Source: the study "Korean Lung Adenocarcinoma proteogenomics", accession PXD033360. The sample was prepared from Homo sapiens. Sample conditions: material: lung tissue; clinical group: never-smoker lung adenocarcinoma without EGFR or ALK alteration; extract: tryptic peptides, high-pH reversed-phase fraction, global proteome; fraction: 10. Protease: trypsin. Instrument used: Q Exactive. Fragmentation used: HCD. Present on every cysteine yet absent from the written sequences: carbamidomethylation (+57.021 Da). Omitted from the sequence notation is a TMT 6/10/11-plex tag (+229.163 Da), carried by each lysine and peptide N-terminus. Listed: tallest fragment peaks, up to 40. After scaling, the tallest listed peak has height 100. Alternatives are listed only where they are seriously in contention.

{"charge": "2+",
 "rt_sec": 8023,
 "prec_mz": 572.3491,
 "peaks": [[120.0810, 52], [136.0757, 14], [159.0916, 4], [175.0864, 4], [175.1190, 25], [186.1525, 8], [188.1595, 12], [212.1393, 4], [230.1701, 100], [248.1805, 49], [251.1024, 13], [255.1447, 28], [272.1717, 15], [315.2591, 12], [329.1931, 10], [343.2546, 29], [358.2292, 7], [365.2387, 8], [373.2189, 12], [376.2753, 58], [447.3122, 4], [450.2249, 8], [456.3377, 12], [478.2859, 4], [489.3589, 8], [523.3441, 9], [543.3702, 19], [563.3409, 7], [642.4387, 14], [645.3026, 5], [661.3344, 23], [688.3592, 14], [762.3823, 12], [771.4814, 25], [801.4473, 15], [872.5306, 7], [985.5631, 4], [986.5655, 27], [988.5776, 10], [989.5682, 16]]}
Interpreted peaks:
y1 175.1190
y2 272.1717
y3 373.2189
y6 688.3592
y7 801.4473
b1 343.2546
b2 456.3377
b3 543.3702
b4 642.4387
b5 771.4814
b6 872.5306
y2-NH3 255.1447
a1 315.2591
prec-H2O++ 563.3409
intact tag 230.1701
Candidates, best first: {"LLSVETPR": 0.99}
PTMs: only the fixed ones
Formula: C48[13C]4H91N12[15N]O15
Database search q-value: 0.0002
From protein: Death-associated protein kinase 1 (DAPK1, P53355)
Location: 1048-1055
Observed mass: 1142.684 Da
Residues whose order the peaks leave open: none